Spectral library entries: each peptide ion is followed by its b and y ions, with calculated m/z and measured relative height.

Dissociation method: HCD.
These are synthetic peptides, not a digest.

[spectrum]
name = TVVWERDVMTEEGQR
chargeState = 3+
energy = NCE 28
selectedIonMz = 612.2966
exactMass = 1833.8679
     peak_mz    intensity          Ion
     175.119          6.0           y1
     201.123         23.4           b2
     245.124          0.7         y4^2
     300.192          2.5           b3
     360.199          4.8           y3
     489.242          6.7           y4
     610.788          2.8        y10^2
     618.284          6.0           y5
     675.309          8.0        y11^2
     719.332         10.9           y6
     768.349         43.0        y12^2
     817.883        100.0        y13^2
     850.372          5.3           y7
     867.417          3.9        y14^2
     886.442          3.0           b7
     949.441          1.5           y8
     985.510          4.5           b8
    1064.468          1.5           y9
    1116.551          2.0           b9

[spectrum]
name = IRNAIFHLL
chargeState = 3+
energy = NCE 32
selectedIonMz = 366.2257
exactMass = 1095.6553
     peak_mz    intensity          Ion
     132.102          2.8           y1
     192.621          3.7         b3^2
     228.140          4.7         b4^2
     245.186          5.4           y2
     270.192         19.7           b2
     382.245         18.8           y3
     384.235         89.4           b3
     455.272        100.0           b4
     492.293          0.8         y8^2
     529.313         17.0           y4
     568.357          4.6           b5
     642.397          2.0           y5
     715.425          8.5           b6

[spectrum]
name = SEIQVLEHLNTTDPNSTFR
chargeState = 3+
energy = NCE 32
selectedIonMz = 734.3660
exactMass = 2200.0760
     peak_mz    intensity          Ion
     175.119          9.9           y1
     217.082         60.9           b2
     322.187          2.1           y2
     330.166         14.6           b3
     361.185         11.1         y6^2
     423.235          2.0           y3
     458.225          5.8           b4
     510.267          4.5           y4
     557.293          5.2           b5
     624.310          7.2           y5
     632.830          1.1        b11^2
     633.310          1.3        y11^2
     670.377          0.9           b6
     701.839         15.7        y12^2
     721.363        100.0           y6
     766.360          4.3        y13^2
     822.902         10.5        y14^2
     836.390          6.3           y7
     846.415          6.1        b15^2
     872.437         15.3        y15^2
     936.466         11.4        y16^2
     936.479         11.4           b8
     937.437         15.1           y8
     993.008          9.3        y17^2
    1038.485         10.8           y9
    1049.563          3.0           b9
    1152.528         22.0          y10
    1163.605          1.7          b10
    1264.653          3.2          b11
    1265.612         11.4          y11
    1402.671          4.0          y12
    1480.728          1.6          b13
    1531.714          1.4          y13
    1644.798          0.8          y14

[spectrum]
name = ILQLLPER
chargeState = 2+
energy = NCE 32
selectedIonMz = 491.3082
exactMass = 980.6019
     peak_mz    intensity          Ion
     175.119         13.8           y1
     227.175         26.5           b2
     257.653          2.8         y4^2
     304.162          2.1           y2
     355.234         32.4           b3
     378.224          3.1         y6^2
     401.214         67.1           y3
     434.766          2.3         y7^2
     468.318          5.6           b4
     514.298         45.5           y4
     627.382         80.8           y5
     755.441        100.0           y6
     868.525         17.9           y7

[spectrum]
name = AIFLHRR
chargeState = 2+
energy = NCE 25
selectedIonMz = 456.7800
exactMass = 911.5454
     peak_mz    intensity          Ion
     175.119        100.0           y1
     185.128         37.3           b2
     291.185          7.3         y4^2
     332.197         36.7           b3
     364.719         62.2         y5^2
     468.279         37.9           y3
     581.363         12.0           y4
     582.340          9.1           b5
     728.431         11.9           y5
     738.441         84.6           b6